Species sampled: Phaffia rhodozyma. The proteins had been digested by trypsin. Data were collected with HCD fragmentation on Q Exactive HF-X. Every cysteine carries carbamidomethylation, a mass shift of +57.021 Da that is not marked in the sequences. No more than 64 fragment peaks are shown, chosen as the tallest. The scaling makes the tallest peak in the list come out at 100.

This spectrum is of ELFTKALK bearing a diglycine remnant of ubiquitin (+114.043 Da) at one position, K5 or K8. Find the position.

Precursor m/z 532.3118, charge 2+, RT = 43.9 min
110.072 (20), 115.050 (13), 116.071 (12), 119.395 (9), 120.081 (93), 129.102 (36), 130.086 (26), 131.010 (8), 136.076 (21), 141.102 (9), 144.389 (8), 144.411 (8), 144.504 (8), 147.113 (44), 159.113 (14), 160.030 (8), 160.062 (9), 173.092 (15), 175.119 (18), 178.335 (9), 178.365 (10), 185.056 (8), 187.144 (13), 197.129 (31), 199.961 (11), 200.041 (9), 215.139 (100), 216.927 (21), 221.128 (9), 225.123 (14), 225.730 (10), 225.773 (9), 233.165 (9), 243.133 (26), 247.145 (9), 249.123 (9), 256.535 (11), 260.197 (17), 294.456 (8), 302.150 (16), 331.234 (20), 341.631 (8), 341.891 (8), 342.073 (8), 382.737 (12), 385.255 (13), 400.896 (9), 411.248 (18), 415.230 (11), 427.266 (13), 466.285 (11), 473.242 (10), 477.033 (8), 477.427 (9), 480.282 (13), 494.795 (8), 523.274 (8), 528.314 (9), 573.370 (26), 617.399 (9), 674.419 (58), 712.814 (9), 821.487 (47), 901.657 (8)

Checked against y_1 at 147.113, y_2 at 260.197 and y_3 at 331.234: K5 fits, no fit for K8. K5 is the modified position, so the peptide reads ELFTK[+114.0429]ALK.

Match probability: 99%
Fragment assignments:
mz,ion
120.081,immonium F
129.102,y_1-H2O
130.086,y_1-NH3
147.113,y_1
215.139,a_2
221.128,internal-FT-CO
225.123,b_2-H2O
243.133,b_2
249.123,internal-FT
260.197,y_2
331.234,y_3
411.248,y_6^2+
415.230,internal-TK[+114.0429]A
427.266,internal-K[+114.0429]AL
473.242,b_4-H2O
528.314,internal-TK[+114.0429]AL
573.370,y_4
674.419,y_5
821.487,y_6